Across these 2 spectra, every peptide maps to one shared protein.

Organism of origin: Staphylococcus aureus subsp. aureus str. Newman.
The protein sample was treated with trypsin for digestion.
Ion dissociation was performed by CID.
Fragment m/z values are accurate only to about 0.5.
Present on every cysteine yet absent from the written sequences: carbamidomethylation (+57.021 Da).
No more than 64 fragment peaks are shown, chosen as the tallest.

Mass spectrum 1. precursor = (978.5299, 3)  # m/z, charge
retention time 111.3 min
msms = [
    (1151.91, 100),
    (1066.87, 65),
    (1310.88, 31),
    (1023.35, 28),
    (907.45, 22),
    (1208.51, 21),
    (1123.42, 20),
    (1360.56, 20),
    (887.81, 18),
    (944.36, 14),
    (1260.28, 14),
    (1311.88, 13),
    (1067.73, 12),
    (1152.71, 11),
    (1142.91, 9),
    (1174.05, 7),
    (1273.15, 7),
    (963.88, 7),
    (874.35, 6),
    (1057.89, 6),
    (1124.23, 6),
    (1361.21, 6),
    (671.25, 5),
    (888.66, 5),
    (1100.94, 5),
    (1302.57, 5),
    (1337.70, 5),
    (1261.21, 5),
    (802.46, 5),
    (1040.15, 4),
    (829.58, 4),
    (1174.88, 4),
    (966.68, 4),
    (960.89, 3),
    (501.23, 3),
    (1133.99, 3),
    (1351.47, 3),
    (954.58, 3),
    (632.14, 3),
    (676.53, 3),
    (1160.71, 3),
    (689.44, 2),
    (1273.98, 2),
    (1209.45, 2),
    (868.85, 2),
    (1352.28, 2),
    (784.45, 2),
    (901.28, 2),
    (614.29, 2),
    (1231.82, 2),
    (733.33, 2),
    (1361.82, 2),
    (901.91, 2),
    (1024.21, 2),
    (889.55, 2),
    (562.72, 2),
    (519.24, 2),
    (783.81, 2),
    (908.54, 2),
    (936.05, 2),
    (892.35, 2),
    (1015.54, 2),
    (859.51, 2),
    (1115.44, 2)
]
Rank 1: EMEEIGLSTGLPLVLHGGTGIPTKDIQK [very high]
Peak annotations: 501.23 b4-H2O | 519.24 b4 | 632.14 b5 | 671.25 b6-H2O | 689.44 b6 | 784.45 b7-H2O | 802.46 b7 | 829.58 y7 | 887.81 y17²⁺ | 944.36 y18²⁺ | 1023.35 y20²⁺ | 1066.87 y21²⁺ | 1123.42 y22²⁺ | 1142.91 y23-H2O²⁺ or b23-H2O²⁺ | 1151.91 y23²⁺ | 1160.71 b11 | 1208.51 y24²⁺

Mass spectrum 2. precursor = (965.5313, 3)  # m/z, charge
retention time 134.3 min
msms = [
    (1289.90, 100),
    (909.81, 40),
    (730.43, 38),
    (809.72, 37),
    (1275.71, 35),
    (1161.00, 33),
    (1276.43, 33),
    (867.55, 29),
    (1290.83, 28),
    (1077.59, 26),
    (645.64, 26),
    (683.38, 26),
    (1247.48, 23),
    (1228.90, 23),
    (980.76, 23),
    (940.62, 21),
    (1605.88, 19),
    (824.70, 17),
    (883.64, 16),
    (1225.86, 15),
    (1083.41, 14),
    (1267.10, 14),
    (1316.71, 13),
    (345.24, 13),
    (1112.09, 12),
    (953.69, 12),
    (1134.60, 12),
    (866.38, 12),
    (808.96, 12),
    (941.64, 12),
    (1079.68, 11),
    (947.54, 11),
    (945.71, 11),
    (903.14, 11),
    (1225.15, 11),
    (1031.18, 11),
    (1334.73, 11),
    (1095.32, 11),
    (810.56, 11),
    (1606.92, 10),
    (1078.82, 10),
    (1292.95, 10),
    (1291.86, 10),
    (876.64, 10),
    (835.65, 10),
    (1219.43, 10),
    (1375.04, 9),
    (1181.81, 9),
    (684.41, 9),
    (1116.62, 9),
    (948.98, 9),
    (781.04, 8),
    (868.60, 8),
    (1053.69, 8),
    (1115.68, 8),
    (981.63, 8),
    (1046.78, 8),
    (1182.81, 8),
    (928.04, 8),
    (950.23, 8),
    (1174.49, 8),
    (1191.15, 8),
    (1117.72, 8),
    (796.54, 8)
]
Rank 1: LGFKEMEEIGLSTGLPLVLHGGTGIPTK [very high]
Peak annotations: 345.24 y3 | 645.64 y13²⁺ | 730.43 y8 | 781.04 y16²⁺ | 824.70 y17²⁺ | 867.55 y9 | 868.60 y9 13C | 909.81 y19²⁺ | 928.04 y27³⁺ | 947.54 b8-NH3 | 1077.59 b9 | 1079.68 y11 | 1083.41 b20²⁺ | 1095.32 y22²⁺ | 1116.62 b10-H2O | 1134.60 b10 | 1161.00 y23²⁺ | 1181.81 b23-H2O²⁺ | 1219.43 b24²⁺ | 1225.15 y24²⁺ | 1275.71 b25²⁺ | 1289.90 y13 | 1290.83 y13 13C | 1316.71 b12-H2O | 1334.73 b12 | 1375.04 b27²⁺ | 1605.88 b15 | 1606.92 b15 13C

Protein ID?
Fructose-bisphosphate aldolase (fba, P67477).

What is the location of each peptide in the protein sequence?
LGFKEMEEIGLSTGLPLVLHGGTGIPTK (190-217), EMEEIGLSTGLPLVLHGGTGIPTKDIQK (194-221).

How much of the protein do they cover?
32 of 286 residues; coverage 11%.